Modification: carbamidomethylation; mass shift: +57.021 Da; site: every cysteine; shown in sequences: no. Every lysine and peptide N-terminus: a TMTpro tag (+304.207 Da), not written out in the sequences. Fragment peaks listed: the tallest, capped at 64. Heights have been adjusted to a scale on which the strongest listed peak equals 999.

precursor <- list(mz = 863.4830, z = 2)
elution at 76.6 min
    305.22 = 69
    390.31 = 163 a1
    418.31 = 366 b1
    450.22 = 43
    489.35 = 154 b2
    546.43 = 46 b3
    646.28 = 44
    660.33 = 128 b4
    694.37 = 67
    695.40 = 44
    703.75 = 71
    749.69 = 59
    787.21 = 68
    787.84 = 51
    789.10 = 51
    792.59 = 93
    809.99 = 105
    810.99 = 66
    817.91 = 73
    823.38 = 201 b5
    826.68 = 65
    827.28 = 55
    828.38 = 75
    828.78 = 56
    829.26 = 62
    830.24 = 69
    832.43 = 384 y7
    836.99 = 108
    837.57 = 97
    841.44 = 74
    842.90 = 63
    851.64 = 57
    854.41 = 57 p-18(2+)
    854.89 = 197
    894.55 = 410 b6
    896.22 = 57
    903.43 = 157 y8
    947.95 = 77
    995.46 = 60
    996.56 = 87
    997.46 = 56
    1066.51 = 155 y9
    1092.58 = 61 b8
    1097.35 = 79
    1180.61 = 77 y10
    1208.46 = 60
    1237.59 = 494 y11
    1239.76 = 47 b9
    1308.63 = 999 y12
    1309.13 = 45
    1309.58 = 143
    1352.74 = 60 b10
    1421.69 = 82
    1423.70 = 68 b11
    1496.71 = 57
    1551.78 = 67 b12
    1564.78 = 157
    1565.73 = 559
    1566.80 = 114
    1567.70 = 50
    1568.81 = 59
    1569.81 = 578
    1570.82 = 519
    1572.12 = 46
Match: IAGNYAPTFLAQR (prob. 0.99)
Modifications: only the fixed ones
Molecular formula: C73[13C]7H125N19[15N]2O21
Calculated mass: 1724.9534 Da
Mass error: -1.2 ppm
Backbone bonds with an ion: 11 of 12
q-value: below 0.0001
Source protein: Branched-chain-amino-acid aminotransferase (KY5_0495, A0A291Q1W0)
Protein positions: 191-203
Taxon: Streptomyces formicae
Precursor neutral mass: 1724.951 Da
Stretches of unproven order: P7-T8

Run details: Organism: Streptomyces formicae. Sample details: material: whole-cell biomass; medium: SFM agar; time: 5 days growth. Protein digestion was performed with trypsin. The peptide ions were fragmented by CID; the mass spectrometer was Orbitrap Eclipse. The fragment scans are low resolution (about ±0.5 m/z).